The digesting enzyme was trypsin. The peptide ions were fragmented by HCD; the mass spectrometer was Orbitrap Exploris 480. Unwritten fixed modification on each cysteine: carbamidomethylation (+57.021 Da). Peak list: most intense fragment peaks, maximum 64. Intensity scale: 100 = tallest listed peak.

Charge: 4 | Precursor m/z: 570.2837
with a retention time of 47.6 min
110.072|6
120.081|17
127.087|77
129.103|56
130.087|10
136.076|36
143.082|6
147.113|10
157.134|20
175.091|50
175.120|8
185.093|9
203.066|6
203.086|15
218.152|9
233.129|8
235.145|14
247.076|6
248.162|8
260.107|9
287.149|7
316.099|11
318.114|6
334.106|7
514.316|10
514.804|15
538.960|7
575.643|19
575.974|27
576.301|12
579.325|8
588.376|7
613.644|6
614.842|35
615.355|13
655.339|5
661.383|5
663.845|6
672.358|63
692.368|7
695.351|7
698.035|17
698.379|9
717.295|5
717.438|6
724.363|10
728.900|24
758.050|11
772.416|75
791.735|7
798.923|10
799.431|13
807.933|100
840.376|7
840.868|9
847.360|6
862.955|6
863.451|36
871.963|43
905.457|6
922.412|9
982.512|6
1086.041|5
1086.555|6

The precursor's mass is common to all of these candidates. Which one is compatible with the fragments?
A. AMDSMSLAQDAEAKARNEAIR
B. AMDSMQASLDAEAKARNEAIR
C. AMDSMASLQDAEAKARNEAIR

B = AMDSMQASLDAEAKARNEAIR. The matched b and y ions number 8 for A, 12 for B and 8 for C.

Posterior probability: 99%
Ions assigned: 175.091 = a2; 175.120 = y1; 203.066 = internal DS; 203.086 = b2; 247.076 = internal MD; 260.107 = internal MQ; 316.099 = internal MDS-H2O; 318.114 = b3; 334.106 = internal MDS; 514.804 = y9²⁺; 538.960 = y15³⁺; 579.325 = y10²⁺; 614.842 = y11²⁺; 663.845 = y12-NH3²⁺; 672.358 = y12²⁺; 728.900 = y13²⁺; 772.416 = y14²⁺; 798.923 = y15-H2O²⁺; 799.431 = y15-H2O²⁺ isotope; 807.933 = y15²⁺; 862.955 = y16-H2O²⁺; 863.451 = y16-NH3²⁺; 871.963 = y16²⁺